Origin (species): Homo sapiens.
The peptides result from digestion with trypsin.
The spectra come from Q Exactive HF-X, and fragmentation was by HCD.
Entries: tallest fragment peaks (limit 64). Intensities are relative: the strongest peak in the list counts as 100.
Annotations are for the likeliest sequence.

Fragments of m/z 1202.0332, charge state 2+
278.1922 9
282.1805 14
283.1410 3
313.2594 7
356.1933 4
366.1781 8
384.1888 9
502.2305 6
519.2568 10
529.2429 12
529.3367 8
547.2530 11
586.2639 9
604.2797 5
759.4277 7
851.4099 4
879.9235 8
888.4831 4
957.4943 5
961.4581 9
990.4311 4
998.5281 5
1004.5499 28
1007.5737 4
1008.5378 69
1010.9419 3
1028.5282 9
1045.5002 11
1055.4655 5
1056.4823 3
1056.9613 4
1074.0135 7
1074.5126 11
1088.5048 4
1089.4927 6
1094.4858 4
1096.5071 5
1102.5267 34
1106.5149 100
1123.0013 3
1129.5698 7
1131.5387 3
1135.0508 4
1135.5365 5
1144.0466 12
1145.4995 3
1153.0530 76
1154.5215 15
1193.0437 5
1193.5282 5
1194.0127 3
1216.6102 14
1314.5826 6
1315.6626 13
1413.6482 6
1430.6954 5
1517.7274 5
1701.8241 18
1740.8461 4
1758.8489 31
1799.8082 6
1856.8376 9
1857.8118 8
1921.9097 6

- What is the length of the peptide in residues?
  It has 23 residues.

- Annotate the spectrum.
  313.2594: y2+
529.3367: y4+
759.4277: y6+
888.4831: y7+
1055.4655: y8+
1314.5826: y11+
1413.6482: y12+
1799.8082: y16+
1856.8376: y17+
1094.4858: y20++
1123.0013: y21++
384.1888: b5+
547.2530: b6+
604.2797: b7+
990.4311: b11+
1089.4927: b12+
957.4943: y8-H3PO4+
1028.5282: y9-H3PO4+
1129.5698: y10-H3PO4+
1216.6102: y11-H3PO4+
1315.6626: y12-H3PO4+
1430.6954: y13-H3PO4+
1517.7274: y14-H3PO4+
1701.8241: y16-H3PO4+
851.4099: y16-H3PO4++
1758.8489: y17-H3PO4+
879.9235: y17-H3PO4++
1921.9097: y18-H3PO4+
961.4581: y18-H3PO4++
1045.5002: y20-H3PO4++
1074.0135: y21-H3PO4++
1102.5267: y22-H3PO4++
366.1781: b5-H2O+
529.2429: b6-H2O+
586.2639: b7-H2O+
356.1933: a5+
519.2568: a6+
1153.0530: prec-H3PO4++
1193.0437: prec-H2O++
1193.5282: prec-NH3++
283.1410: GGPA internal
1074.5126: y21-H3PO4++ isotope

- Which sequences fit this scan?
  TGGPAYGPSSDVSTAS[Phospho]ETESEK[Label:2H(4)]R[Label:13C(6)]
Assignment confidence: almost certain